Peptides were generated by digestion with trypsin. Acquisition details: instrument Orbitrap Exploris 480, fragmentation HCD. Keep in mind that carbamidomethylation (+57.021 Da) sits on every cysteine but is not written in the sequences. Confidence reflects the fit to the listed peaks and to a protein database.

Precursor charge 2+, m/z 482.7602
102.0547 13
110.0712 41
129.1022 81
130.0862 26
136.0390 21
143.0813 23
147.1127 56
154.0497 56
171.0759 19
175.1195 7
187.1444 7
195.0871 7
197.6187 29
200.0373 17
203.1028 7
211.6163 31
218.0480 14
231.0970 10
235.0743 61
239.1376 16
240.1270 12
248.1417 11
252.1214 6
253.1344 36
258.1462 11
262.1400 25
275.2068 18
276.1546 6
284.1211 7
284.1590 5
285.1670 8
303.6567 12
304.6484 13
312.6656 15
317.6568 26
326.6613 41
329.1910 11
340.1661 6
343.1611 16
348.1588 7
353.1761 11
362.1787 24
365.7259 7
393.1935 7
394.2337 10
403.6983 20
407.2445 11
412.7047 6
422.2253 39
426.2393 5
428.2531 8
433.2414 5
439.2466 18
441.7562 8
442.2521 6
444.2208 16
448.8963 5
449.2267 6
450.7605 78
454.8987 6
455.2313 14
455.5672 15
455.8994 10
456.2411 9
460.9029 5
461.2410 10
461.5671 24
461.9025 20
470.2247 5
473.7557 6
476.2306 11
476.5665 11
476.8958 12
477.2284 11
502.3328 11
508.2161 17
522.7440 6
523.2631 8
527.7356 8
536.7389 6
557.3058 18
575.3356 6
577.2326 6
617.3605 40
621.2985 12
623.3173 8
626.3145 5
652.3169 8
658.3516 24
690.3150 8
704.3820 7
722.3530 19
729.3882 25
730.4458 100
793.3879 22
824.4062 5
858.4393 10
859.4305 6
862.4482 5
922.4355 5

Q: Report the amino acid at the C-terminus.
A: That is lysine (K).

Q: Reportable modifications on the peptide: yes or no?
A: Yes, the peptide is modified: oxidation on M2.

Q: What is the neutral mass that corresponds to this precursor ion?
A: That works out to 963.506 Da: (m/z − 1.00728) × 2.

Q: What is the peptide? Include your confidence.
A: {"SM(ox)IDNIKK": "near certain"}

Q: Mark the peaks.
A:
ion	m/z
y1-H2O	129.1022
y1-NH3	130.0862
y1	147.1127
b2-CH4SO	171.0759
b2	235.0743
y2	275.2068
b3-CH4SO	284.1590
int IDN	343.1611
b3	348.1588
y6 2+	365.7259
y7-CH4SO 2+	407.2445
y7 2+	439.2466
parent-CH4SO 2+	450.7605
int IDNI	456.2411
parent-H2O 2+	473.7557
y4	502.3328
b5	577.2326
y5	617.3605
b6-CH4SO	626.3145
b6	690.3150
y6	730.4458
Likely also present: RAGHTEATIDM(ox)AR/3 at m/z 482.24, with y1 175.1195, b3 285.1670, y3 393.1935, b4 422.2253, y4 508.2161, y5 621.2985, b6 652.3169, y6 722.3530, y7 793.3879